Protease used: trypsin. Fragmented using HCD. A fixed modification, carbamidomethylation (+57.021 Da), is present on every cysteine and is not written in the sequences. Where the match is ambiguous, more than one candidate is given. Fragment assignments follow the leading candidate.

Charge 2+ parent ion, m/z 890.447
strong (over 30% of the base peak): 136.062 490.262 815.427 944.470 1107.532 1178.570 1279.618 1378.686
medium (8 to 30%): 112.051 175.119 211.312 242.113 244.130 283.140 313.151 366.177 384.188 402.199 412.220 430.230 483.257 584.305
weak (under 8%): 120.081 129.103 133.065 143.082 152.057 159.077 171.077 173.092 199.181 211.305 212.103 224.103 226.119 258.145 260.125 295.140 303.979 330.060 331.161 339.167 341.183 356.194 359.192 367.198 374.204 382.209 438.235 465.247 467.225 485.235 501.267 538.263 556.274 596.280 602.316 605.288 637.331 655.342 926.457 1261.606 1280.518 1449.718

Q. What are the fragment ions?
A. [(175.119, "y1"), (490.262, "y4"), (605.288, "y5"), (815.427, "y7"), (944.470, "y8"), (1107.532, "y9"), (1178.570, "y10"), (1279.618, "y11"), (1378.686, "y12"), (1449.718, "y13"), (143.082, "b2"), (244.130, "b3"), (331.161, "b4"), (402.199, "b5"), (501.267, "b6"), (602.316, "b7"), (926.457, "y8-H2O"), (1261.606, "y11-H2O"), (226.119, "b3-H2O"), (313.151, "b4-H2O"), (384.188, "b5-H2O"), (483.257, "b6-H2O"), (584.305, "b7-H2O"), (655.342, "b8-H2O"), (374.204, "a5"), (159.077, "int. SA"), (173.092, "int. AT"), (242.113, "int. ATS-H2O"), (258.145, "int. SAV"), (260.125, "int. ATS"), (359.192, "int. TSAV")]

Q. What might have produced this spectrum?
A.
1. AATSAVTAYEPLDSLDR, secure, 99%

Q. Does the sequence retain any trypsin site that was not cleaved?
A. No.

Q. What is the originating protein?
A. RNA-binding protein 15 (Rbm15, Q0VBL3), residues 599 to 615.

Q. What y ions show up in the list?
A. y1, y4, y5, y7, y8, y9, y10, y11, y12 and y13.